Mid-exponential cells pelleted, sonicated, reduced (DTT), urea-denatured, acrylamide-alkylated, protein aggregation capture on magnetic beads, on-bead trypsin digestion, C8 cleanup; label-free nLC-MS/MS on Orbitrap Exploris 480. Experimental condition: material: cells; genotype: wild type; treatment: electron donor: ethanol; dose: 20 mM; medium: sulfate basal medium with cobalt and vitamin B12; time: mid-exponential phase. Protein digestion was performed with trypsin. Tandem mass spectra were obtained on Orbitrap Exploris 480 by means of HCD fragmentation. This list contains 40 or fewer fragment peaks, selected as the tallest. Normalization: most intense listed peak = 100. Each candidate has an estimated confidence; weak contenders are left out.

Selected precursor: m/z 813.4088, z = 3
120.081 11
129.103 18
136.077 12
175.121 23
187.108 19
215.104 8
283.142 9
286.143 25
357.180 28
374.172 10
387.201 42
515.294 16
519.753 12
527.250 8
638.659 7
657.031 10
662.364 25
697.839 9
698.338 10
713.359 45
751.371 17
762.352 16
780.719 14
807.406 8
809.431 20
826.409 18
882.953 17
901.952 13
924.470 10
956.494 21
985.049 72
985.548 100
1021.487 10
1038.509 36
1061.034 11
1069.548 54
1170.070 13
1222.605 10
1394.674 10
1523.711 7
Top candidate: VSNPEFLKEGDAINDFFKPDR
P(correct): 0.99
Close rivals: none close
Mods: none
Elemental formula: C110H164N28O35
Calculated mass: 2437.1914 Da
Precursor mass error: +5.4 ppm
Explained intensity: 66%
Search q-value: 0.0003
Source protein: UDP-glucose 6-dehydrogenase (C3Y92_12650, A0A4P6I2H5)
Protein positions: 150-170
Measured neutral mass: 2437.205 Da
Peptide ends: one end was not made by the enzyme
Residues the ladder does not order: P4-E5, G10-D11, A12-I13, P19-D20
Annotation:
120.081,F immonium
175.121,y1
187.108,b2
283.142,b3-H2O
357.180,int. GDAI
374.172,int. PEF
387.201,y3
515.294,y4
519.753,y8^2
527.250,b5
662.364,y5
697.839,y12^2
698.338,y12^2+i
713.359,y18^3
751.371,y19^3
762.352,y13^2
807.406,precursor-H2O^3
809.431,y6
826.409,y14^2
882.953,y15^2
924.470,y7
956.494,y16^2
1021.487,y8-NH3
1038.509,y8
1061.034,y18-NH3^2
1069.548,y18^2
1170.070,y20^2
1222.605,y10
1394.674,y12
1523.711,y13